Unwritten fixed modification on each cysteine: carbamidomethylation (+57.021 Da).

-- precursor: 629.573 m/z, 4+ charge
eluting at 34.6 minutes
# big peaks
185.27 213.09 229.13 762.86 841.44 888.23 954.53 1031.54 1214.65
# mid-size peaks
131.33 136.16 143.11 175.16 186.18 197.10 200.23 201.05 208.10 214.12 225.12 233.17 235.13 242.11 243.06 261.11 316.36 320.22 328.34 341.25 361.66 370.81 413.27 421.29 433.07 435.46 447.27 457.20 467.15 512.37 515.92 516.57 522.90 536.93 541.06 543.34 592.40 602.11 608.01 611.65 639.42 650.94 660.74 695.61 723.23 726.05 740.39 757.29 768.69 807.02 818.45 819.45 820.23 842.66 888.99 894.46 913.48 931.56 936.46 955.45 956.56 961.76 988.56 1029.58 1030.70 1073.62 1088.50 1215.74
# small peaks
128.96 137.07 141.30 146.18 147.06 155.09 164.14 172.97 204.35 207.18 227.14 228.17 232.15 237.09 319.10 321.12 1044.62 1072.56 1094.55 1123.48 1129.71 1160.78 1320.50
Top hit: VLQLSAEHSAGAHPYLTTPEHTR - 99%
Mods: none
Molecular formula: C110H171N33O35
Monoisotopic mass: 2514.2615 Da
Matched intensity: 41%
Observed mass: 2514.263 Da
Order taken from the database: V1-L2, S5-E7, S9-H13, P19-E20, H21-T22
Fragment annotation: 136.16: Imm-Y; 175.16: y1+; 185.27: a2+; 207.18: y3++; 213.09: b2+; 320.22: y5++; 341.25: b3+; 370.81: y6++; 413.27: y3+; 421.29: y7++; 467.15: b14+++; 608.01: y10++; 639.42: y5+; 726.05: y20+++; 740.39: y6+; 768.69: y21+++; 819.45: y15++; 841.44: y7+; 888.23: y16++; 954.53: y8+; 955.45: y8+ iso1; 1031.54: y19++; 1214.65: y10+; 1215.74: y10+ iso1

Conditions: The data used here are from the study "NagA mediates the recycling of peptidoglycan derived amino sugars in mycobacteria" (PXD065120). The material is from Mycolicibacterium smegmatis. Experimental condition: material: whole cells; medium: Middlebrook 7H9; time: mid-exponential phase (OD600 0.8); genotype: wild type. Cleaved with trypsin. Source instrument: Orbitrap Fusion. MS2 resolution: low (0.5 m/z tolerance).